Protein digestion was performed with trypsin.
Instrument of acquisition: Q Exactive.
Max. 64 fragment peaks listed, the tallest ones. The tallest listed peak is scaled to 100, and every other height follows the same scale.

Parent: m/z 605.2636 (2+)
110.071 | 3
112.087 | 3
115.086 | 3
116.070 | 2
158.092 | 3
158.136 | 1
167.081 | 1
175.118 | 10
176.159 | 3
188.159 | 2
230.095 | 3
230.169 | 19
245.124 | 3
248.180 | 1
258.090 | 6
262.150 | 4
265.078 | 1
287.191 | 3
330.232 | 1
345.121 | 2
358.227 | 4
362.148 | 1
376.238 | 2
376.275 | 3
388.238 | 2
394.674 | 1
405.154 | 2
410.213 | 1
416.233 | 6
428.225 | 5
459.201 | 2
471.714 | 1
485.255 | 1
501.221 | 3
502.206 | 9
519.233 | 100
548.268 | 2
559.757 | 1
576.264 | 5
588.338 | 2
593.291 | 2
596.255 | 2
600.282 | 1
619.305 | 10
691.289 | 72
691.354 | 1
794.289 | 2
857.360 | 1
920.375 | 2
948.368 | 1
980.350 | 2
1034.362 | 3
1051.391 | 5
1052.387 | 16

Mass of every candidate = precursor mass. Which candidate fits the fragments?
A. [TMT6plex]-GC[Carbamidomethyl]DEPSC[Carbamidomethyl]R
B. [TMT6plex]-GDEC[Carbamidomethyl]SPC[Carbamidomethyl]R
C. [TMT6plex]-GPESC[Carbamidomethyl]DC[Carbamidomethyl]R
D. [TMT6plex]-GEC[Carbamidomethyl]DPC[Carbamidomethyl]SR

Answer: D

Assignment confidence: high
Assignments: imm R-NH3 at 112.09, y(1)-NH3 at 158.09, y(1) at 175.12, internal PC[Carbamidomethyl]-CO at 230.10, cleaved tag at 230.17, y(2)-NH3 at 245.12, internal PC[Carbamidomethyl] at 258.09, y(2) at 262.15, b(1) at 287.19, internal PC[Carbamidomethyl]S at 345.12, a(2) at 388.24, y(3)-NH3 at 405.15, b(2) at 416.23, y(4)-H2O at 501.22, y(4)-NH3 at 502.21, y(4) at 519.23, a(3) at 548.27, b(3) at 576.26, prec-H2O(2+) at 596.26, b(4) at 691.29, y(6) at 794.29, a(6) at 920.38, b(6) at 948.37